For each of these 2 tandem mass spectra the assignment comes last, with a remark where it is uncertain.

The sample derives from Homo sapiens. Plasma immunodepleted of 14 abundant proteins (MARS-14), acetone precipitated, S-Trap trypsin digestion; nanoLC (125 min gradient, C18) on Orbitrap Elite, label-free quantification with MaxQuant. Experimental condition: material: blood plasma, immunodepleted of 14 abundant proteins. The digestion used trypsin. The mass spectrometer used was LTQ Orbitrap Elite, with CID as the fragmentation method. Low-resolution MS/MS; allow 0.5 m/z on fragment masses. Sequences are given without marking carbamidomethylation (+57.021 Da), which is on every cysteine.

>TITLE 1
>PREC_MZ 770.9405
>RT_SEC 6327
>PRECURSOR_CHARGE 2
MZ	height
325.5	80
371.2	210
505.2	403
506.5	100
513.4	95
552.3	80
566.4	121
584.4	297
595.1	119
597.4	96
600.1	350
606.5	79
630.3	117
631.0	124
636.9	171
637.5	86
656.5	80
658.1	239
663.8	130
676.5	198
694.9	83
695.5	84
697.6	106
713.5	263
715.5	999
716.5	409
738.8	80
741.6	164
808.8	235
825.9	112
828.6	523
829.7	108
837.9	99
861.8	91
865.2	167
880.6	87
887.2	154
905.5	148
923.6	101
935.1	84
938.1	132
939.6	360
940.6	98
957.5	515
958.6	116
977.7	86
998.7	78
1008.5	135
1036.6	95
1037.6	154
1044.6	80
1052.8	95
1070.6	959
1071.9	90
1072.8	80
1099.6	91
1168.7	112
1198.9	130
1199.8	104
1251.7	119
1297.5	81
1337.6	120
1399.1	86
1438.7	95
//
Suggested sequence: [+27.9949]-NSLKIEIPLPFGGK
Confidence: more likely than not
Could also be: NS[+27.9949]LKIEIPLPFGGK - less likely
Too few site-determining ions to place the modification firmly.
Assignments for the first candidate:
| m/z | ion |
|---|---|
| 325.5 | b3-H2O |
| 505.2 | y5 |
| 566.4 | b5-H2O |
| 584.4 | b5 |
| 600.1 | y11 2+ |
| 656.5 | y12 2+ |
| 695.5 | b6-H2O |
| 713.5 | b6 |
| 715.5 | y7 |
| 716.5 | y7 isotope |
| 828.6 | y8 |
| 829.7 | y8 isotope |
| 905.5 | b8-H2O |
| 923.6 | b8 |
| 957.5 | y9 |
| 958.6 | y9 isotope |
| 1036.6 | b9 |
| 1052.8 | y10-H2O |
| 1070.6 | y10 |
| 1198.9 | y11 |
| 1199.8 | y11 isotope |
| 1399.1 | y13 |

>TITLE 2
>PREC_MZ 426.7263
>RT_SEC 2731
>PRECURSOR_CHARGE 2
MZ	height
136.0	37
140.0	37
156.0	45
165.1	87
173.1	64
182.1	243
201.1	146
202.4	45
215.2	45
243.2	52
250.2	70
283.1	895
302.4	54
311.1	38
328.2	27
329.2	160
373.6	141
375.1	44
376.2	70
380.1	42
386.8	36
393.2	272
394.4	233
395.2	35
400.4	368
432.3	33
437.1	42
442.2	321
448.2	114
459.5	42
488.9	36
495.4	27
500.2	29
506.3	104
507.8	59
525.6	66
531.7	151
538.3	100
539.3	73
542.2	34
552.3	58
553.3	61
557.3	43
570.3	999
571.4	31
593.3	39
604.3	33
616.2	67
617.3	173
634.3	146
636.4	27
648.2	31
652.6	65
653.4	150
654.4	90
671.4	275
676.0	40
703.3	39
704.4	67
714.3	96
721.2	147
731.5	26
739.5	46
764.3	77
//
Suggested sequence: LSQLQTY
Confidence: almost certain
Could also be: nothing close
Assignments:
| m/z | ion |
|---|---|
| 136.0 | immonium Y |
| 165.1 | y1-NH3 |
| 173.1 | a2 |
| 182.1 | y1 |
| 201.1 | b2 |
| 283.1 | y2 |
| 311.1 | b3-H2O |
| 329.2 | b3 |
| 393.2 | y3-H2O |
| 442.2 | b4 |
| 506.3 | y4-H2O |
| 552.3 | b5-H2O |
| 553.3 | b5-NH3 |
| 570.3 | b5 |
| 571.4 | b5 isotope |
| 634.3 | y5-H2O |
| 653.4 | b6-H2O |
| 671.4 | b6 |